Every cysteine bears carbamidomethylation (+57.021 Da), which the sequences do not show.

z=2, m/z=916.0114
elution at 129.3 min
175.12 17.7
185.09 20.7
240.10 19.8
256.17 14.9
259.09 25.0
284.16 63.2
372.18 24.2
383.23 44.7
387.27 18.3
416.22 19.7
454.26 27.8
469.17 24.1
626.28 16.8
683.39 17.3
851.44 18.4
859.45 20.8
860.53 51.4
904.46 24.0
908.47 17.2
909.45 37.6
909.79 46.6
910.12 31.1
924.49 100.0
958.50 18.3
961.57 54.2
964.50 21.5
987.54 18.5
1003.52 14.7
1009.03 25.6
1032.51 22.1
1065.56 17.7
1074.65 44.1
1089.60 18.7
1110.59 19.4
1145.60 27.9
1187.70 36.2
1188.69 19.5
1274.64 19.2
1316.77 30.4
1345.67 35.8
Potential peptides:
* ADLGGTEILTPLLNIYK, 0.90
Mods: none
Elemental formula: C84H139N19O26
Share of listed intensity explained: 17%
Cleavages seen: 4 of 16
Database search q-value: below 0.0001
Neutral mass: 1830.008 Da
Order not shown by the fragments: A1-T6, E7-I8, P11-K17
Peak annotations: 626.28 -> b7-H2O | 860.53 -> y7 | 961.57 -> y8 | 1074.65 -> y9 | 1316.77 -> y11

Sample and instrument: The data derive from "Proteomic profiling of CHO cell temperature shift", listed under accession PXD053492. The sample material stems from Cricetulus griseus. Experimental condition: strain: CHO-K1 (monoclonal antibody producing); material: cells; medium: SFM-II; treatment: temperature shift to 31 °C. Peptides were produced with trypsin as the protease. Mass spectrometer Orbitrap Eclipse, fragmentation HCD.